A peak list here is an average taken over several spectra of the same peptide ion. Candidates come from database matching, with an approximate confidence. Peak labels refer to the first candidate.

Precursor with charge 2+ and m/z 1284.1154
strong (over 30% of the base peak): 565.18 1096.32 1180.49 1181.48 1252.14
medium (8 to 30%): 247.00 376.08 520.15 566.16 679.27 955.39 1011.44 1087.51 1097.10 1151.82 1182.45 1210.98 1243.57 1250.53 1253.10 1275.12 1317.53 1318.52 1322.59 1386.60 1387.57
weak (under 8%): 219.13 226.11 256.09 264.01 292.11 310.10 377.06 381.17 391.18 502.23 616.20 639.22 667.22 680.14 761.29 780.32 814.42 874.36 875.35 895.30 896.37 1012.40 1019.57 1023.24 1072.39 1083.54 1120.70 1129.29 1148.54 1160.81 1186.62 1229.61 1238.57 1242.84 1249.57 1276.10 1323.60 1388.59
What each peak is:
ion	m/z
a2+	219.13
b2+	247.00
y2-H2O+	292.11
y2+	310.10
b3+	376.08
y3+	381.17
a5+	502.23
y5+	565.18
y5+ iso1	566.16
a6+	639.22
b6+	667.22
y6+	679.27
b7+	780.32
b8+	895.30
y8+	955.39
y17++	1019.57
b9+	1023.24
y19-H2O++	1087.51
y19++	1096.32
y10+	1181.48
y10+ iso1	1182.45
b21++ or y21++	1210.98
b11+	1249.57
parent-H2O++	1275.12
y11+	1318.52
b12+	1386.60
b12+ iso1	1387.57
Likeliest peptide: M[+15.9949]VEPGHLDQLLHPQ[+0.9840]FENPSAYK, 0.75; alternatively M[+15.9949]VEPGHLDQ[+0.9840]LLHPQFENPSAYK, 0.20
These differ only in where the modification sits.

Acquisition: This sample is of Zea mays origin. Method used for fragmentation: HCD. Fragments were measured at unit resolution, so match them within 0.5 m/z.